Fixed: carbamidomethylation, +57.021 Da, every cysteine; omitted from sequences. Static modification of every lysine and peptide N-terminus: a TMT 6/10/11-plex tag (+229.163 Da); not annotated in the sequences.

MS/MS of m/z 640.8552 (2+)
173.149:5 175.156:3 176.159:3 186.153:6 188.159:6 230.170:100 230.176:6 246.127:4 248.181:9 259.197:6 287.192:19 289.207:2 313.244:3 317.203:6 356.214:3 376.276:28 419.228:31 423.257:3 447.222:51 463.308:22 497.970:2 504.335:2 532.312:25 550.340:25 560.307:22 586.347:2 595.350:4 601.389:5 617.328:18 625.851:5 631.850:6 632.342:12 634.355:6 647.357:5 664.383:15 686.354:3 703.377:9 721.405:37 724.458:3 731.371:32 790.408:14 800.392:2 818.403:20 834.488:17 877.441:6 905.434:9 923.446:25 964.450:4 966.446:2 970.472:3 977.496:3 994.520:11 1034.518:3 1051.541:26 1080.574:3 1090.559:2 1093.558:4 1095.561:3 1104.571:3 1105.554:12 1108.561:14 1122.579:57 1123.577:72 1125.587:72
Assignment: GCLGNSSK
Posterior probability: 0.99
Lower-ranked matches: none
Modifications: only the fixed ones | Chemical formula: C47[13C]8H95N13[15N]2O17S | Error: -0.1 ppm | Intensity explained: 58% | Backbone bonds with an ion: 7 of 7 | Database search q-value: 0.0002 | Neutral mass: 1279.696 Da | Residues whose order the peaks leave open: none
Identified fragments:
| m/z | ion |
|---|---|
| 230.170 | intact tag |
| 259.197 | a1 |
| 287.192 | b1 |
| 376.276 | y1 |
| 419.228 | a2 |
| 447.222 | b2 |
| 463.308 | y2 |
| 532.312 | a3 |
| 550.340 | y3 |
| 560.307 | b3 |
| 617.328 | b4 |
| 631.850 | p-H2O^2+ |
| 632.342 | p-NH3^2+ |
| 647.357 | y4-NH3 |
| 664.383 | y4 |
| 703.377 | a5 |
| 721.405 | y5 |
| 731.371 | b5 |
| 790.408 | a6 |
| 800.392 | b6-H2O |
| 818.403 | b6 |
| 834.488 | y6 |
| 877.441 | a7 |
| 905.434 | b7 |
| 977.496 | y7-NH3 |
| 994.520 | y7 |

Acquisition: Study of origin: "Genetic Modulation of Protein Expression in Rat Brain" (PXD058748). Organism: Rattus norvegicus. The sample: material: whole brain. The sample was digested using trypsin. Peptides were fragmented with HCD and the spectra were recorded on Orbitrap Fusion.